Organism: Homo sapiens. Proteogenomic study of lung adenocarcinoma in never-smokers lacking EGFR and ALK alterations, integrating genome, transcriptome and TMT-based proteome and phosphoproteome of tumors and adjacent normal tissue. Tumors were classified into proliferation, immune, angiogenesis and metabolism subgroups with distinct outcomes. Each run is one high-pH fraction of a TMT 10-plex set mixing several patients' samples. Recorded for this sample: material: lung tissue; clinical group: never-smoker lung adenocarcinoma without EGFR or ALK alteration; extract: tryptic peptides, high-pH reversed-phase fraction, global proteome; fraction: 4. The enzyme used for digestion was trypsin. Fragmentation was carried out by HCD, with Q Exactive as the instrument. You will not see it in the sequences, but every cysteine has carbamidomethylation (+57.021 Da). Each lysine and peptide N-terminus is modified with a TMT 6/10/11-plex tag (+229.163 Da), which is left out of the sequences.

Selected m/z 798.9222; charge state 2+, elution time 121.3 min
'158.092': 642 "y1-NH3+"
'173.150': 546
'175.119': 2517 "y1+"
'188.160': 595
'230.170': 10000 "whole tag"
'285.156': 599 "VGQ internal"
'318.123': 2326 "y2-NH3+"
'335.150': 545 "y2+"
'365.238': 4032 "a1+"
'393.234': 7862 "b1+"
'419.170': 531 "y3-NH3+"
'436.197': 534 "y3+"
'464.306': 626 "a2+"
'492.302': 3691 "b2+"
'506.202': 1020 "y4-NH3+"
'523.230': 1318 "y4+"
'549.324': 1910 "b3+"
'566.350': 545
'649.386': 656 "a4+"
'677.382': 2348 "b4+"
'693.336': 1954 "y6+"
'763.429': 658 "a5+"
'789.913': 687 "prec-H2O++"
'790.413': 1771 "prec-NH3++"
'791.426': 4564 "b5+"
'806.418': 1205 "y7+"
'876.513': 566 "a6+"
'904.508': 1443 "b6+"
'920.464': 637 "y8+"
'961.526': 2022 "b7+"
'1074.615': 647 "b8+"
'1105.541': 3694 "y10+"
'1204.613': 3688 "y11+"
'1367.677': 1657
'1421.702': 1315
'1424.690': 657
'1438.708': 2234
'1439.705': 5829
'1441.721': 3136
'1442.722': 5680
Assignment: YVGQNIGLSTCR
ID confidence: 0.99
Modifications: only the fixed ones
Mass error: +0.4 ppm
Intensity explained: 74%
Measured neutral mass: 1595.830 Da
Order not shown by the fragments: none